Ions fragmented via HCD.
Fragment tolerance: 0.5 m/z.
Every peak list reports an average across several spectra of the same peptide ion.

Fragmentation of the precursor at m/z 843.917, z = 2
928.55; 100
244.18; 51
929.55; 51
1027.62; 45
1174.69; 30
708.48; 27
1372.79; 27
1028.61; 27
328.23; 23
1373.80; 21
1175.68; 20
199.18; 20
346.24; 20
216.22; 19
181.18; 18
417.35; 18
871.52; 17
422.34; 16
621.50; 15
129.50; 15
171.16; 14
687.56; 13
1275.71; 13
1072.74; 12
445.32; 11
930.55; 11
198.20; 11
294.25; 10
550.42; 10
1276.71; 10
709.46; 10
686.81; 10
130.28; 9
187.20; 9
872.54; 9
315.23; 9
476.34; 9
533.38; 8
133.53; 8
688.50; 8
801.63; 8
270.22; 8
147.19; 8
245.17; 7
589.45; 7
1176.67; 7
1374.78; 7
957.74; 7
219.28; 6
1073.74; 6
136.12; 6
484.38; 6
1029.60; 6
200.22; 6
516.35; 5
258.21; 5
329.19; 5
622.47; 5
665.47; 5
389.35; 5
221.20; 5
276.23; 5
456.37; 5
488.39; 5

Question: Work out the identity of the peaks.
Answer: 147.19: y1 +K, 294.25: y2 +F, 422.34: y4 +GA, 550.42: y5 +Q, 621.50: y6 +A, 708.48: y7 +S, 871.52: y8 +Y, 928.55: y9 +G, 1027.62: y10 +V, 1174.69: y11 +F, 1275.71: y12 +T, 1372.79: y13 +P, 244.18: b2 +GW, 315.23: b3 +A, 276.23: y2-H2O, 533.38: y5-NH3, 216.22: a2, 136.12: imm Y, 622.47: y6 13C, 709.46: y7 13C, 872.54: y8 13C, 929.55: y9 13C, 1028.61: y10 13C, 1175.68: y11 13C, 1276.71: y12 13C, 1373.80: y13 13C

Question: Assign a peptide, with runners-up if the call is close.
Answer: GWAPTFVGYSAQGAFK
Estimated confidence: 0.99

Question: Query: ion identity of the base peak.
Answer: The peak at m/z 928.55 is y9: the last 9 residues (GYSAQGAFK), charge 1+.

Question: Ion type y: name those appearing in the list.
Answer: y1, y2, y4, y5, y6, y7, y8, y9, y10, y11, y12 and y13.

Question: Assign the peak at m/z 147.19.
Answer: Ion: y1. m/z: 147.19. Corresponds to the last residue (K), charge 1+.